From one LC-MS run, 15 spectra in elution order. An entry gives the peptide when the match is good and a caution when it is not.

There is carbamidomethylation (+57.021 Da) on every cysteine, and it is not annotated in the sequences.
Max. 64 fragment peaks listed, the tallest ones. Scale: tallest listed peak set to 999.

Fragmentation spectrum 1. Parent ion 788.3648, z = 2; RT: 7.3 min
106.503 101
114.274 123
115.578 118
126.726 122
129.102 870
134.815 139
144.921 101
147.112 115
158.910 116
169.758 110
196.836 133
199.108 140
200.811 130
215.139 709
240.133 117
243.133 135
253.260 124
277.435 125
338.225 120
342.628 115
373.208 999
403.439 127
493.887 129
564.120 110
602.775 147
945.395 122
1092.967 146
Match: ELEGKGDSEEQPEK with an M+1 precursor
Confidence: 0.60
Neutral mass: 1574.715 Da (M+1 peak)
Peak assignments: y3 = 373.208 | y1-H2O = 129.102 | a2 = 215.139 | b2 = 243.133 | y1 = 147.112

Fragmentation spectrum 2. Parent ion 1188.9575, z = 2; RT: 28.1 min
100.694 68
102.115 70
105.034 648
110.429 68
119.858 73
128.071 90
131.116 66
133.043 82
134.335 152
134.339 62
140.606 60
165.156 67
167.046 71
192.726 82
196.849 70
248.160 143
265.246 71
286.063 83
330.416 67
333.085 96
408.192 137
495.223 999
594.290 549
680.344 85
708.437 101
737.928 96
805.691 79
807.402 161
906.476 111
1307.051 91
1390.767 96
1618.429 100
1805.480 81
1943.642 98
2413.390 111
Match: DNCGDGSDEASCDSVNVVSCTK with an M+1 precursor
Confidence: 0.90
Molecular formula: C88H142N28O43S3
Bond coverage: 6 of 21
Organism: Mus musculus
Neutral mass: 2375.900 Da (M+1 peak)
Peak assignments: y4 = 495.223 | y5 = 594.290 | y7 = 807.402 | y2 = 248.160 | y3 = 408.192 | y8 = 906.476 | int CGD = 333.085 | Imm-C(cam) = 133.043

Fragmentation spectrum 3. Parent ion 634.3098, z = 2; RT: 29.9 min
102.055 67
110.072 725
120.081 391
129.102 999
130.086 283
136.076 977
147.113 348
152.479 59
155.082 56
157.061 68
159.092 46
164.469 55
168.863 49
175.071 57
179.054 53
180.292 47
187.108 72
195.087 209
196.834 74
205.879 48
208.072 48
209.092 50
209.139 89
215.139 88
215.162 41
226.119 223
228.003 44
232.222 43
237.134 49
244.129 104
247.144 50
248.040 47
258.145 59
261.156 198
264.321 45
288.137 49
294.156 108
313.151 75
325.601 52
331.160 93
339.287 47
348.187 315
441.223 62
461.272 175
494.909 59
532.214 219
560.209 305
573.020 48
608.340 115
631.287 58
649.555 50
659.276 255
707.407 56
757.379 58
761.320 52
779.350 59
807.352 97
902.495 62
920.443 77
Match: DSYGHVFLSNK with an M+1 precursor
Confidence: 0.99
Molecular formula: C57H83N15O18
Bond coverage: 6 of 10
Organism: Mus musculus
Neutral mass: 1266.605 Da (M+1 peak)
Peak assignments: y1-H2O = 129.102 | Imm-Y = 136.076 | Imm-H = 110.072 | Imm-F = 120.081 | y1 = 147.113 | y3 = 348.187 | b5 = 560.209 | y1-NH3 = 130.086 | b6 = 659.276 | a5 = 532.214 | int GH = 195.087 | y2 = 261.156 | y4 = 461.272 | y5 = 608.340 | int GHV = 294.156 | y2-NH3 = 244.129 | y3-NH3 = 331.160 | int HV-CO = 209.139 | int GHVF = 441.223 | a6 = 631.287 | a2 = 175.071 | y6 = 707.407 | int VF = 247.144 | int HV = 237.134

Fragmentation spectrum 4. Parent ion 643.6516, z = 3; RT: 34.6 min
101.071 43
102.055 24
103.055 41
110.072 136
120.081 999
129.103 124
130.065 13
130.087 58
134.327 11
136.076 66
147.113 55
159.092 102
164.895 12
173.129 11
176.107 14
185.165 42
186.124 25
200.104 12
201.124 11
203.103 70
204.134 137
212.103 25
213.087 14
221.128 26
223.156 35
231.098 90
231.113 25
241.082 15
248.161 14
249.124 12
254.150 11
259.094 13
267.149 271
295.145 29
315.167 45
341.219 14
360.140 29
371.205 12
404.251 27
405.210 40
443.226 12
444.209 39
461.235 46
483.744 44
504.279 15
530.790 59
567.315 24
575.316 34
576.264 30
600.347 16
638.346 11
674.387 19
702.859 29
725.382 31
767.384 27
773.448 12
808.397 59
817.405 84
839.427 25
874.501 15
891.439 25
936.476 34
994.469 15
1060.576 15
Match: FFTEEVDSRKIDQEGK with an M+1 precursor
Confidence: 0.90
Molecular formula: C84H130N22O30
Bond coverage: 6 of 15
Organism: Mus musculus
Neutral mass: 1927.933 Da (M+1 peak)
Peak assignments: Imm-F = 120.081 | a2 = 267.149 | y2 = 204.134 | y1-H2O = 129.103 | int TE = 231.098 | y14++ = 817.405 | int TE-CO = 203.103 | y14-H2O++ = 808.397 | y9++ = 530.790 | y1-NH3 = 130.087 | y1 = 147.113 | y4 = 461.235 | y3-H2O = 315.167 | Imm-Q = 101.071 | y4-NH3 = 444.209 | y5 = 576.264 | b2 = 295.145 | int TEE = 360.140 | int FT-CO = 221.128 | y2-H2O = 186.124 | int FT-H2O = 231.113 | Imm-E = 102.055 | int EE-H2O = 241.082 | y9 = 1060.576 | int TE-H2O = 213.087 | int EE = 259.094 | int FT = 249.124 | y4-H2O = 443.226

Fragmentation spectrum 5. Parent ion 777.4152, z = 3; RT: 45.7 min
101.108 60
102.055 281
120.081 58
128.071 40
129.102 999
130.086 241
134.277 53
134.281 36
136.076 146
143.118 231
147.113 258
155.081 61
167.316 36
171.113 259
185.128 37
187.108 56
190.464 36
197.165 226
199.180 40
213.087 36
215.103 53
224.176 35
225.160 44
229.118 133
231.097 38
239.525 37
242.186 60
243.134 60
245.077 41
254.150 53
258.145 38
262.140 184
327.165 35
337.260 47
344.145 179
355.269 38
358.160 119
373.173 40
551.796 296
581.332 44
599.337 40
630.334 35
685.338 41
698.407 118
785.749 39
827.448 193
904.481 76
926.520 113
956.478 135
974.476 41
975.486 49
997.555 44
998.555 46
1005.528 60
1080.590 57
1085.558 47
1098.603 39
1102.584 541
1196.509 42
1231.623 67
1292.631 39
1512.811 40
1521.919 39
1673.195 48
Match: KLLEDVEVATEPTGSRTIQDK with an M+1 precursor
Confidence: 0.99
Molecular formula: C99H169N27O37
Bond coverage: 13 of 20
Organism: Mus musculus
Neutral mass: 2329.224 Da (M+1 peak)
Peak assignments: y1-H2O = 129.102 | y10 = 1102.584 | y10++ = 551.796 | Imm-E = 102.055 | int VA = 171.113 | y1 = 147.113 | y1-NH3 = 130.086 | int VA-CO = 143.118 | b7 = 827.448 | y2 = 262.140 | int EDV = 344.145 | int VE = 229.118 | int LED = 358.160 | b6 = 698.407 | b8 = 926.520 | y8 = 904.481 | y11 = 1231.623 | int LE = 243.134 | a1 = 101.108 | b2 = 242.186 | y9 = 1005.528 | b10-H2O = 1080.590 | int DV-CO = 187.108 | int DV = 215.103 | y10-NH3 = 1085.558 | b3-H2O = 337.260 | b9 iso1 = 998.555 | b5-H2O = 581.332 | b9 = 997.555 | b2-NH3 = 225.160 | int ED = 245.077 | b5 = 599.337 | y3-NH3 = 373.173 | b10 = 1098.603 | int TE = 231.097 | b3 = 355.269 | int TE-H2O = 213.087 | b2-H2O = 224.176

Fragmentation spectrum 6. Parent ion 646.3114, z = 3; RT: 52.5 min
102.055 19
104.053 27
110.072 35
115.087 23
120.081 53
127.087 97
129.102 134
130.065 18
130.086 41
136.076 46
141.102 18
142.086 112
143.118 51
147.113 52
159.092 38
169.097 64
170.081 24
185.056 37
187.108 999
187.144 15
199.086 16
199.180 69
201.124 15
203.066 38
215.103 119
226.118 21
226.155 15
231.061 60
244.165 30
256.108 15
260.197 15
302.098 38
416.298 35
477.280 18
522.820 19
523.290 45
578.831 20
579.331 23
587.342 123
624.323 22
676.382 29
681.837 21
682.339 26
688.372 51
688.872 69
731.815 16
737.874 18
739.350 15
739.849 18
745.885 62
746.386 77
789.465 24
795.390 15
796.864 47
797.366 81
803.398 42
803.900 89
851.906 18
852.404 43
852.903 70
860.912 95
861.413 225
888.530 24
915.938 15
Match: DVDDDSDERVLMERLK with an M+2 precursor
Confidence: 0.99
Molecular formula: C78H131N23O32S
Bond coverage: 12 of 15
Organism: Mus musculus
Neutral mass: 1935.912 Da (M+2 peak)
Peak assignments: a2 = 187.108 | y14++ iso1 = 861.413 | y1-H2O = 129.102 | y9++ = 587.342 | b2 = 215.103 | y14++ = 860.912 | y13++ iso1 = 803.900 | y12++ iso1 = 746.386 | y14-NH3++ iso1 = 852.903 | y11++ iso1 = 688.872 | y12++ = 745.885 | int DD = 231.061 | y1 = 147.113 | y11++ = 688.372 | y14-NH3++ = 852.404 | y13++ = 803.398 | y1-NH3 = 130.086 | int DS = 203.066 | int DS-H2O = 185.056 | y3 = 416.298 | y5 = 676.382 | Imm-M = 104.053 | y6 = 789.465 | y7 = 888.530 | y9-NH3++ iso1 = 579.331 | y9-NH3++ = 578.831 | Imm-E = 102.055 | y8++ = 522.820 | y14-H2O++ = 851.906 | y2 = 260.197

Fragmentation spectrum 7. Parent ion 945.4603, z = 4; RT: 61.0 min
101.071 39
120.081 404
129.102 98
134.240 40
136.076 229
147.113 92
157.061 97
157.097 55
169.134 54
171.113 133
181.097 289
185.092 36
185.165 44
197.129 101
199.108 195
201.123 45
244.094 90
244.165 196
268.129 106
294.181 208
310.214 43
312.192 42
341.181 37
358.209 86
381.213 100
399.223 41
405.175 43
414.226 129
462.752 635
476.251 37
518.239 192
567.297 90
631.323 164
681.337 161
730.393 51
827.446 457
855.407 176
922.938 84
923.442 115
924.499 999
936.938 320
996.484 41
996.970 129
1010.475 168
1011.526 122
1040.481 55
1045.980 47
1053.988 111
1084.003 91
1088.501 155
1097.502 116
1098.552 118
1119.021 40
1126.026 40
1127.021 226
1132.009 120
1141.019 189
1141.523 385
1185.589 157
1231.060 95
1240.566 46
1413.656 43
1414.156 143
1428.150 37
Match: IVSAVRRSSMSSCGSSGYFSSSPTLSSSPPVLCNPK with an M+2 precursor
Confidence: 0.90
Molecular formula: C158H258N46O55S3
Bond coverage: 17 of 35
Neutral mass: 3777.812 Da (M+2 peak)
Peak assignments: y8 = 924.499 | y8++ = 462.752 | y7 = 827.446 | Imm-F = 120.081 | b22++ iso1 = 1141.523 | b18++ = 936.938 | int PT-H2O = 181.097 | Imm-Y = 136.076 | int PPV = 294.181 | y2 = 244.165 | int PT = 199.108 | y4 = 518.239 | b22++ = 1141.019 | b17++ = 855.407 | b19++ = 1010.475 | y5 = 631.323 | int PPVLCN = 681.337 | y11 = 1185.589 | b21-H2O++ = 1088.501 | int AV = 171.113 | y7++ = 414.226 | y9 = 1011.526 | b22-H2O++ = 1132.009 | y10 = 1098.552 | b21++ = 1097.502 | b20++ = 1053.988 | int PV = 197.129 | int SPPV = 381.213 | y1-H2O = 129.102 | b24-H2O++ = 1231.060 | y1 = 147.113 | int PPVLC = 567.297 | y3 = 358.209 | int SP-CO = 157.097 | int PV-CO = 169.134 | y6 = 730.393 | int LS = 201.123 | a2 = 185.165 | int PVL = 310.214 | int PTL = 312.192 | int SPTL = 399.223 | y3-NH3 = 341.181 | int SP = 185.092

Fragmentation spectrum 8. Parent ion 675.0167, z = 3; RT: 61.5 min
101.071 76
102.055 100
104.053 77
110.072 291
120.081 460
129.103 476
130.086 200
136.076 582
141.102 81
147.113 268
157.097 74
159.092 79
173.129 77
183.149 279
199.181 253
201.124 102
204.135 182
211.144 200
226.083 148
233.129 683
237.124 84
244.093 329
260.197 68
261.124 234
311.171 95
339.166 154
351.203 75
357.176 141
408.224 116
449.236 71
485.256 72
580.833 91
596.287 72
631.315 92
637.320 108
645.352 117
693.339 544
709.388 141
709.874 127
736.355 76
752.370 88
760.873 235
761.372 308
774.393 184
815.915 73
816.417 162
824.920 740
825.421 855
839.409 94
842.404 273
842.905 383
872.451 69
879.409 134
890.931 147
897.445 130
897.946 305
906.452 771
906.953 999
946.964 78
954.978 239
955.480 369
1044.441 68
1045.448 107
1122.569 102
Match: LPYTEEEEQLSRRIMK with an M+1 precursor
Confidence: 0.99
Molecular formula: C87H144N24O29S
Bond coverage: 8 of 15
Organism: Mus musculus
Neutral mass: 2022.028 Da (M+1 peak)
Peak assignments: y14++ iso1 = 906.953 | y13++ iso1 = 825.421 | y14++ = 906.452 | y13++ = 824.920 | Imm-Y = 136.076 | y1-H2O = 129.103 | y15++ iso1 = 955.480 | y14-NH3++ = 897.946 | a2 = 183.149 | y1 = 147.113 | y15++ = 954.978 | y2-NH3 = 261.124 | y1-NH3 = 130.086 | b2 = 211.144 | y12++ = 774.393 | y13-H2O++ iso1 = 816.417 | y14-H2O++ = 897.445 | y11++ = 709.874 | y10++ = 645.352 | Imm-E = 102.055 | y9++ = 580.833 | Imm-M = 104.053 | Imm-Q = 101.071 | y13-H2O++ = 815.915

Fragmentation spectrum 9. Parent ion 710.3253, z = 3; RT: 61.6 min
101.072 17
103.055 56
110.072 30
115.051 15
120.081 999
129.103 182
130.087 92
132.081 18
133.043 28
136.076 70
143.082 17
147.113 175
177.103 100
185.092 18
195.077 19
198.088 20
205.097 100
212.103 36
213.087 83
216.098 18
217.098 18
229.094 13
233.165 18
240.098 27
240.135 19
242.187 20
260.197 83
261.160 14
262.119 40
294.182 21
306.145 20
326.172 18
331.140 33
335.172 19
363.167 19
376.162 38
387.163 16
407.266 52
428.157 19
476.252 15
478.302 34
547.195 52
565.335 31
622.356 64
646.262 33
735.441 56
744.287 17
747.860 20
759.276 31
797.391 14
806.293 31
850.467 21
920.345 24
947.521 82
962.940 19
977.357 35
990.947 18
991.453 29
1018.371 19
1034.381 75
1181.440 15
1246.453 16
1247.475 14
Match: FGGNCVCRDDPDLGSAFLK with an M+1 precursor
Confidence: 0.99
Molecular formula: C90H138N26O30S2
Bond coverage: 13 of 18
Organism: Mus musculus
Neutral mass: 2127.954 Da (M+1 peak)
Peak assignments: Imm-F = 120.081 | y1-H2O = 129.103 | y1 = 147.113 | b2 = 205.097 | a2 = 177.103 | y1-NH3 = 130.087 | int DP = 213.087 | y2 = 260.197 | y9 = 947.521 | y6 = 622.356 | y7 = 735.441 | y3 = 407.266 | int CRDD = 547.195 | b3 = 262.119 | b4 = 376.162 | y4 = 478.302 | y5 = 565.335 | y18++ iso1 = 991.453 | Imm-C(cam) = 133.043 | y8 = 850.467 | int GSA-H2O = 198.088 | y2-H2O = 242.187 | int SAF = 306.145 | int GSAF = 363.167 | int DP-CO = 185.092 | int PDL = 326.172 | y18++ = 990.947 | int GSA = 216.098 | int FL-CO = 233.165 | int RDD = 387.163 | b10 = 1181.440 | int GG = 115.051 | int FL = 261.160 | int GGN = 229.094

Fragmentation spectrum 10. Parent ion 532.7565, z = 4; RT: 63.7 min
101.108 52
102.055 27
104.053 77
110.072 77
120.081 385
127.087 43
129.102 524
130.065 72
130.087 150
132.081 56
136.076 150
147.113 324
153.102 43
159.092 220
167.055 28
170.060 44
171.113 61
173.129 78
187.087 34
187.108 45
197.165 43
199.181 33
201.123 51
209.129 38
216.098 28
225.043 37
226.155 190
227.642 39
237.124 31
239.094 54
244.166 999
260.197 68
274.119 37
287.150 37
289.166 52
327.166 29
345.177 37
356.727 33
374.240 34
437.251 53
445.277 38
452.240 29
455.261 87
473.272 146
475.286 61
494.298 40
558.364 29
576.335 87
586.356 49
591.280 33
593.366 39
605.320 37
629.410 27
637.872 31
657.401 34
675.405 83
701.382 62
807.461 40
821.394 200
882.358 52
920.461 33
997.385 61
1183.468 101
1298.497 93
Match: KLGSSLDWDRACFTMDPK with an M+1 precursor
Confidence: 0.90
Molecular formula: C92H143N25O29S2
Bond coverage: 6 of 17
Organism: Mus musculus
Neutral mass: 2126.997 Da (M+1 peak)
Peak assignments: y2 = 244.166 | y1-H2O = 129.102 | Imm-F = 120.081 | y1 = 147.113 | Imm-W = 159.092 | y2-H2O = 226.155 | y1-NH3 = 130.087 | b5 = 473.272 | b5-H2O = 455.261 | int SL-CO = 173.129 | Imm-M = 104.053 | b7 = 701.382 | int LG = 171.113 | a1 = 101.108 | int SL = 201.123 | b6 = 586.356 | a5 = 445.277 | int LGSS = 345.177 | y5 = 591.280 | a6 = 558.364

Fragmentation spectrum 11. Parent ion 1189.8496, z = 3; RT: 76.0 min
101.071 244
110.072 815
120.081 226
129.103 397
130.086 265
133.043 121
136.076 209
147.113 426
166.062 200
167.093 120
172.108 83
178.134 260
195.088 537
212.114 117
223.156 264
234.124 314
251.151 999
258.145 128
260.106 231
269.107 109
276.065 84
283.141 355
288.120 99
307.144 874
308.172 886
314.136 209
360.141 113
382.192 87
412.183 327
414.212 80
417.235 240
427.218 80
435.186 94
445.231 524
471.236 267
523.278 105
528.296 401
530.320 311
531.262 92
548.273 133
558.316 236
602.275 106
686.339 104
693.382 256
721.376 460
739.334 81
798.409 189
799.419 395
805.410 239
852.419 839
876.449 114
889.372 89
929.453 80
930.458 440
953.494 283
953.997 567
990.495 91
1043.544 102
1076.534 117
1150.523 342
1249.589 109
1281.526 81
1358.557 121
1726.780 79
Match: LHGHLYMPGQEFTNDCEQCVCNAGRWVCK with an M+1 precursor
Confidence: 0.55
Other possibilities: LHGHLYMPGQEFTN[Deamidated]DCEQCVCNAGRWVCK (0.20); LHGHLYMPGQ[Deamidated]EFTNDCEQCVCNAGRWVCK (0.05); LHGHLYMPGQEFTNDCEQ[Deamidated]CVCNAGRWVCK (0.05)
Organism: Mus musculus
Neutral mass: 3566.527 Da (M+1 peak)
Peak assignments for the first candidate: b2 = 251.151 | b3 = 308.172 | y2 = 307.144 | b7 = 852.419 | Imm-H = 110.072 | int HG = 195.088 | b4 = 445.231 | b6 = 721.376 | y1 = 147.113 | y1-H2O = 129.103 | int PGQ = 283.141 | y9 = 1150.523 | int PGQE = 412.183 | a5 = 530.320 | int GHLY = 471.236 | y1-NH3 = 130.086 | a2 = 223.156 | a6 = 693.382 | Imm-Q = 101.071 | a4 = 417.235 | y6 = 805.410 | b5 = 558.316 | int CV = 260.106 | Imm-F = 120.081 | Imm-Y = 136.076 | Imm-C(cam) = 133.043 | int HG-CO = 167.093 | y7 = 876.449 | y10 = 1249.589 | y8 = 990.495 | int DC = 276.065 | int HLY = 414.212 | b4-H2O = 427.218

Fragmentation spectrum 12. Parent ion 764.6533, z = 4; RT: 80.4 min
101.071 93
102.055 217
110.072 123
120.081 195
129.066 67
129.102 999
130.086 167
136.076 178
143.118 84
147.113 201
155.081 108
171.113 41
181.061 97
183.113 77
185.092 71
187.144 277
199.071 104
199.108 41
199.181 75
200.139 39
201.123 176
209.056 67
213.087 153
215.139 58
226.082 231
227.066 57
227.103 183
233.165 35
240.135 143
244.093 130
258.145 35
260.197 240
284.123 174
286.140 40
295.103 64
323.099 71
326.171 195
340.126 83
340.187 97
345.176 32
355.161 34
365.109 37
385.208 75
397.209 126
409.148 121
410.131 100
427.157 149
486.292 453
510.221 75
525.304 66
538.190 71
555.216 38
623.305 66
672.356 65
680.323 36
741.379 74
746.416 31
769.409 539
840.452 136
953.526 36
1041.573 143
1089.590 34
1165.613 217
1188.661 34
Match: ENNSQVFLRETLISEKPDLAPGEPELK with an M+2 precursor
Confidence: 0.90
Molecular formula: C134H217N35O46
Bond coverage: 9 of 26
Organism: Mus musculus
Neutral mass: 3054.584 Da (M+2 peak)
Peak assignments: y1-H2O = 129.102 | y7 = 769.409 | y4 = 486.292 | y2 = 260.197 | b2-H2O = 226.082 | y11 = 1165.613 | a1 = 102.055 | y1 = 147.113 | Imm-F = 120.081 | int PDL = 326.171 | int PGE = 284.123 | y1-NH3 = 130.086 | b4-H2O = 427.157 | y8 = 840.452 | b2 = 244.093 | int PDLA = 397.209 | int PEL = 340.187 | Imm-Q = 101.071 | b3-H2O = 340.126 | int PGEPE = 510.221 | y7++ = 385.208 | int PGEPEL = 623.305 | y6 = 672.356 | b2-NH3 = 227.066 | b5-H2O = 555.216 | y9 = 953.526 | int APGE = 355.161 | int SEK = 345.176

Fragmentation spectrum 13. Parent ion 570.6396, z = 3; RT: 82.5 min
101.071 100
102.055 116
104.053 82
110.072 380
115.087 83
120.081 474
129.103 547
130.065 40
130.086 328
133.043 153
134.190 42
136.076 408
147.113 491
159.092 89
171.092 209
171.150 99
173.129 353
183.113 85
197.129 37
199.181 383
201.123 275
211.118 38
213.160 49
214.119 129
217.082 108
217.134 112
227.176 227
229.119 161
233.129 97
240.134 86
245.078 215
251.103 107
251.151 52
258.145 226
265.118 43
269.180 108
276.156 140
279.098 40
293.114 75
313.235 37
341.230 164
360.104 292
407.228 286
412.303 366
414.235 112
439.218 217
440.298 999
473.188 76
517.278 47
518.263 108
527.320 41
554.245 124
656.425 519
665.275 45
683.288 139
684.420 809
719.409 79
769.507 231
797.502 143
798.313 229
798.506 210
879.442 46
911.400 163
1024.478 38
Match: RALVPFLLDEDYEK with an M+2 precursor
Confidence: 0.99
Molecular formula: C79H122N18O24
Bond coverage: 11 of 13
Organism: Mus musculus
Neutral mass: 1708.897 Da (M+2 peak)
Peak assignments: b4 = 440.298 | b6 = 684.420 | y1-H2O = 129.103 | a6 = 656.425 | y1 = 147.113 | Imm-F = 120.081 | Imm-Y = 136.076 | int LL-CO = 199.181 | a4 = 412.303 | y1-NH3 = 130.086 | int DED = 360.104 | int LD-CO = 201.123 | a7 = 769.507 | y6 = 798.313 | int LL = 227.176 | y2-H2O = 258.145 | y3 = 439.218 | int DE = 245.078 | b7 iso1 = 798.506 | b3 = 341.230 | y7 = 911.400 | int LD = 229.119 | b7 = 797.502 | y2 = 276.156 | y5 = 683.288 | y4 = 554.245 | Imm-E = 102.055 | b5++ = 269.180 | int DE-CO = 217.082 | int DY-CO = 251.103 | int LDED = 473.188 | int YE = 293.114 | int LV = 213.160 | y5-H2O = 665.275 | int YE-CO = 265.118 | int DY = 279.098 | y8 = 1024.478 | b2-NH3 = 211.118 | int VP = 197.129 | a3 = 313.235

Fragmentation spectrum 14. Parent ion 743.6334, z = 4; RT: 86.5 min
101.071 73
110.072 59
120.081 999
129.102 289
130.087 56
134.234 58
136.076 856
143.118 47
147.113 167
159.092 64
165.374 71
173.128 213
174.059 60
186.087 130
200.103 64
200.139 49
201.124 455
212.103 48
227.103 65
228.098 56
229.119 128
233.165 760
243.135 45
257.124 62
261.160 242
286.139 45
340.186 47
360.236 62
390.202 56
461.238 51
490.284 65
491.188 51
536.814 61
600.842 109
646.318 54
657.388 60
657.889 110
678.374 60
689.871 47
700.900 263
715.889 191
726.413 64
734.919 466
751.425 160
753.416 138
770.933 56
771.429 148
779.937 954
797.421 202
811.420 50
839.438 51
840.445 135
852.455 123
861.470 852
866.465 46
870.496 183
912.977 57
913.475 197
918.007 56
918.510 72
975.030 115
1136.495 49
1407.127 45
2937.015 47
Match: FIEAGQFNDNLYGTSIQSVRAVAERGK with an M+1 precursor
Confidence: 0.99
Molecular formula: C130H204N38O42
Bond coverage: 15 of 26
Organism: Mus musculus
Neutral mass: 2970.504 Da (M+1 peak)
Peak assignments: Imm-F = 120.081 | y15++ = 779.937 | Imm-Y = 136.076 | y16++ = 861.470 | a2 = 233.165 | int SI = 201.124 | y1-H2O = 129.102 | y13++ = 700.900 | b2 = 261.160 | int SI-CO = 173.128 | y1 = 147.113 | y14++ = 751.425 | y15-NH3++ = 771.429 | int GQ = 186.087 | y16-H2O++ = 852.455 | y18++ = 975.030 | y12++ iso1 = 657.889 | y11++ = 600.842 | Imm-Q = 101.071 | y17++ iso1 = 918.510 | y3 = 360.236 | int AGQ = 257.124 | y10++ = 536.814 | y12++ = 657.388 | b3 = 390.202 | y17++ = 918.007 | y15-H2O++ = 770.933 | y1-NH3 = 130.087 | b6 = 646.318 | int FNDN = 491.188 | b4 = 461.238 | b10 = 1136.495 | int IE = 243.135

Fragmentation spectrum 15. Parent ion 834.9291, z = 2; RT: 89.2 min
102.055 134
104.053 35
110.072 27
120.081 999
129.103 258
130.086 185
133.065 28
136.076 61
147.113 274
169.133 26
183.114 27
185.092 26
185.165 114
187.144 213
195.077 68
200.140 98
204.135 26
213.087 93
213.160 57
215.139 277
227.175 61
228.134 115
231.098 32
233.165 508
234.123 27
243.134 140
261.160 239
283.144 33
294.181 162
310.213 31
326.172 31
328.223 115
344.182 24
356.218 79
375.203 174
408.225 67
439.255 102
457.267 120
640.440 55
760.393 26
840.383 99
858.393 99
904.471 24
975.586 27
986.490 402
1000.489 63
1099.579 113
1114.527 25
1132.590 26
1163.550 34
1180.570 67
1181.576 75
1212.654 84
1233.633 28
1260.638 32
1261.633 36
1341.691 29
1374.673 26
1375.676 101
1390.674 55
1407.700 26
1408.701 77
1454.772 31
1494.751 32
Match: FLNLMERLNENFK with an M+1 precursor
Confidence: 0.70
Other possibilities: FLNLMERLN[Deamidated]ENFK (0.20)
Organism: Mus musculus
Neutral mass: 1667.844 Da (M+1 peak)
Peak assignments for the first candidate: Imm-F = 120.081 | a2 = 233.165 | y1 = 147.113 | y1-H2O = 129.103 | b2 = 261.160 | y1-NH3 = 130.086 | b3 = 375.203 | y2 = 294.181 | Imm-E = 102.055 | int LN = 228.134 | b11 iso1 = 1375.676 | int LN-CO = 200.140 | y11 iso1 = 1408.701 | y9 iso1 = 1181.576 | y9 = 1180.570 | y3 = 408.225 | y11-NH3 = 1390.674 | b10 iso1 = 1261.633 | Imm-M = 104.053 | y9-NH3 = 1163.550 | b10 = 1260.638 | y11 = 1407.700 | b11 = 1374.673 | b7 = 904.471

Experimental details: The biological material was derived from Mus musculus. The sample: fraction: SAX fraction pH 3. enzyme=trypsin. Fragmentation mode: HCD.